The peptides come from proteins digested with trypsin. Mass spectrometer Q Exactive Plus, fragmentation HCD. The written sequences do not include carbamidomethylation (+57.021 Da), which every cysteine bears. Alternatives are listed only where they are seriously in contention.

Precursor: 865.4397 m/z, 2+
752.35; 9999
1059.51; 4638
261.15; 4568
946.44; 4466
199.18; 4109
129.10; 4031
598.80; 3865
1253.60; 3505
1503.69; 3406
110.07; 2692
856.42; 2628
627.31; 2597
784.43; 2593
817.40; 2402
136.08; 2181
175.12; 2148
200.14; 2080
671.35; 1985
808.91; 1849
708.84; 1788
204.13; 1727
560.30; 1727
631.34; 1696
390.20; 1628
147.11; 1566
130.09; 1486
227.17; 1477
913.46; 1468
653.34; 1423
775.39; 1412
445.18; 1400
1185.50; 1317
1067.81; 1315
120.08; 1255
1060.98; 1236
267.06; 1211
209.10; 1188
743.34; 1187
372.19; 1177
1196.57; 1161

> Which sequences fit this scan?
LISYGHLEGEAGLEGGK (confident, 99%)

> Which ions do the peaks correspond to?
110.07: H immonium, 129.10: y1-H2O, 130.09: y1-NH3, 136.08: Y immonium, 147.11: y1, 199.18: a2, 204.13: y2, 227.17: b2, 261.15: y3, 372.19: y4-H2O, 390.20: y4, 445.18: int. SYGH, 560.30: y6, 598.80: y12++, 627.31: y13++, 631.34: y7, 653.34: b6-H2O, 671.35: b6, 708.84: y14++, 743.34: y15-H2O++, 752.35: y15++, 784.43: b7, 817.40: y9, 913.46: b8, 946.44: y10, 1253.60: y13, 1503.69: y15

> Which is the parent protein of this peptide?
SEC7 domain-containing protein (Mp_7g11590, A0AAF6BYG9), residues 155 to 171; it is shared, with other genes numbering 1.

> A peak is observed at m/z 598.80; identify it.
m/z 598.80 is y12++: the last 12 residues (HLEGEAGLEGGK), charge 2+.